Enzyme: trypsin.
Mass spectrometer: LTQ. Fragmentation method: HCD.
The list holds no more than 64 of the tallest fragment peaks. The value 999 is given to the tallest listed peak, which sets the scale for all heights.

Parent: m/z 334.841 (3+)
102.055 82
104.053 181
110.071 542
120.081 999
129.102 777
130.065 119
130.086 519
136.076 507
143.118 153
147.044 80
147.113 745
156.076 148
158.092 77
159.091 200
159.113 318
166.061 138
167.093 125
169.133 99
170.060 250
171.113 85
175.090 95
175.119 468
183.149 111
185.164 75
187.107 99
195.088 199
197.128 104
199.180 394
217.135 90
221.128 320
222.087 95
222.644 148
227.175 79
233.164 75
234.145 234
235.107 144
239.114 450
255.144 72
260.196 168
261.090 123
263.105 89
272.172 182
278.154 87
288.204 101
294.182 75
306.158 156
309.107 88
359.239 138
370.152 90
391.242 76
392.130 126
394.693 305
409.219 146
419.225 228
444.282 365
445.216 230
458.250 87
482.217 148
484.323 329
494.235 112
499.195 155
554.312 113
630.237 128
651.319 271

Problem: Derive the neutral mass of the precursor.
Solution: It comes to 1001.501 Da, via (m/z − 1.00728) × 3.

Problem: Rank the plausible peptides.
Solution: ITHMEMIK (confident)

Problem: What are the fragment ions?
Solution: 147.113 y1, 260.196 y2, 651.319 y5, 394.693 y6 2+, 445.216 y7 2+, 129.102 y1-H2O, 130.086 y1-NH3, 197.128 b2-H2O, 370.152 THM internal, 392.130 MEM internal, 499.195 THME internal, 102.055 imm(E), 104.053 imm(M), 110.071 imm(H)

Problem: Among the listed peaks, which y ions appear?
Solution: y1, y2, y5, y6 and y7.